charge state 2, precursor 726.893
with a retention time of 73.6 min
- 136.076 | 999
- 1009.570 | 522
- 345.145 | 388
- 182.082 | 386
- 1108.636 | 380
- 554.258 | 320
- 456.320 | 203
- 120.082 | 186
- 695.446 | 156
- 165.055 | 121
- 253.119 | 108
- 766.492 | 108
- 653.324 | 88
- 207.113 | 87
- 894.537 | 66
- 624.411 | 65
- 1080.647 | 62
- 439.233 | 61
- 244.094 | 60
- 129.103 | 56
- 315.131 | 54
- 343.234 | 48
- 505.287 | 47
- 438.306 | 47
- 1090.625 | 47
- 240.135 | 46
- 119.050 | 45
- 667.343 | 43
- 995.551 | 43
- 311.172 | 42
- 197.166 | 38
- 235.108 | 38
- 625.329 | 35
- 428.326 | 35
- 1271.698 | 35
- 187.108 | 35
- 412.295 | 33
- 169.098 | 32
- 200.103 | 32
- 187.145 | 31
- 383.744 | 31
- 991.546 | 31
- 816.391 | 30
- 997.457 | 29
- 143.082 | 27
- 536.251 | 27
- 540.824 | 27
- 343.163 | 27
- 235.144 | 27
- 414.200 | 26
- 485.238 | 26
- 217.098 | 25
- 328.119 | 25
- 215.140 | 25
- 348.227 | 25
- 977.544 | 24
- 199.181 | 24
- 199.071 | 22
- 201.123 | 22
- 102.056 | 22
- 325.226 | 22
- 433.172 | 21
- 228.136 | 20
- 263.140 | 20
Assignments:
y1 +Y: 182.082
y2 +Y: 345.145
y9: 997.457
b3 +KTI: 343.234
b4 +L: 456.320
b6 +PA: 624.411
b7 +A: 695.446
b7++: 348.227
b8 +A: 766.492
b8++: 383.744
b9 +Q: 894.537
b10 +D: 1009.570
b10++: 505.287
b11 +V: 1108.636
b12 +Y: 1271.698
b3-H2O: 325.226
b4-H2O: 438.306
b10-H2O: 991.546
b11-H2O: 1090.625
a4: 428.326
a11: 1080.647
internal AA: 143.082
internal PA: 169.098
internal TI-CO: 187.145
internal AQ: 200.103
internal TI: 215.140
internal VY-CO: 235.144
internal PAA: 240.135
internal QD: 244.094
internal VY: 263.140
internal PAAA: 311.172
internal AQD: 315.131
internal QDV: 343.163
internal AQDV: 414.200
internal PAAAQ: 439.233
internal PAAAQD: 554.258
immonium Y: 136.076
Suggested sequence: KTILPAAAQDVYY
How sure: 99%
Could also be: none found
Modified residues: none
Matched intensity: 78%
Backbone bonds with an ion: 9 of 12
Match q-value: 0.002
Organism: Homo sapiens
Observed mass: 1451.771 Da
Order taken from the database: K1-I3, P5-A6

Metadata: Sampled organism(s): Homo sapiens. Digestion enzyme: none used. MS/MS acquired on orbitrap.